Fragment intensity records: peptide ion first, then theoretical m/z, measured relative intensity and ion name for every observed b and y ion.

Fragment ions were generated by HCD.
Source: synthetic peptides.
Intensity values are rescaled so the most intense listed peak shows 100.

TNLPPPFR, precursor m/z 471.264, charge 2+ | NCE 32
175.119 [5] (y1)
216.098 [75] (b2)
258.650 [8] (y4++)
307.176 [23] (y5++)
329.182 [6] (b3)
419.240 [8] (y3)
516.293 [36] (y4)
613.346 [100] (y5)
726.430 [13] (y6)

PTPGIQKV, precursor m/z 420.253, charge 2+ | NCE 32
118.086 [5] (y1)
199.108 [47] (b2)
246.181 [17] (y2)
321.203 [52] (y6++)
353.182 [3] (b4)
371.727 [5] (y7++)
374.240 [12] (y3)
466.266 [3] (b5)
487.324 [4] (y4)
544.345 [21] (y5)
594.325 [1] (b6)
641.398 [100] (y6)
742.446 [11] (y7)

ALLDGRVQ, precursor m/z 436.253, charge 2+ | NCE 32
147.076 [3] (y1)
185.128 [28] (b2)
246.145 [5] (y2)
344.193 [1] (y6++)
459.267 [70] (y4)
574.294 [90] (y5)
626.362 [2] (b6)
687.378 [100] (y6)
800.462 [3] (y7)

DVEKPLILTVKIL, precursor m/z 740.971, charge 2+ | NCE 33
132.102 [10] (y1)
215.103 [100] (b2)
245.186 [46] (y2)
344.145 [41] (b3)
373.281 [79] (y3)
398.234 [5] (b7++)
454.776 [7] (b8++)
472.240 [11] (b4)
472.349 [11] (y4)
505.300 [16] (b9++)
569.293 [7] (b5)
569.402 [15] (y10++)
573.397 [15] (y5)
618.882 [3] (b11++)
633.923 [3] (y11++)
675.424 [72] (b12++)
682.377 [18] (b6)
686.481 [11] (y6)
795.461 [56] (b7)
799.565 [5] (y7)
908.545 [38] (b8)
1009.702 [33] (y9)
1108.661 [54] (b10)
1137.797 [5] (y10)
1236.756 [11] (b11)
1266.839 [5] (y11)

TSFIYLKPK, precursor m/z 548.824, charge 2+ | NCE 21
147.113 [2] (y1)
189.087 [30] (b2)
244.166 [27] (y2)
336.155 [43] (b3)
372.261 [20] (y3)
381.250 [2] (y6++)
449.239 [25] (b4)
454.784 [100] (y7++)
485.345 [25] (y4)
498.300 [26] (y8++)
612.303 [11] (b5)
648.408 [90] (y5)
725.387 [11] (b6)
761.492 [46] (y6)
853.482 [4] (b7)
908.560 [37] (y7)
995.592 [3] (y8)

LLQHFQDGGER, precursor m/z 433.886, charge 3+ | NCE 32
175.119 [30] (y1)
227.175 [10] (b2)
304.162 [3] (y2)
355.234 [1] (b3)
361.183 [10] (y3)
418.204 [100] (y4)
473.212 [79] (y8++)
492.293 [2] (b4)
533.231 [53] (y5)
537.242 [3] (y9++)
593.784 [12] (y10++)
639.361 [1] (b5)
661.290 [53] (y6)
808.358 [95] (y7)
945.417 [25] (y8)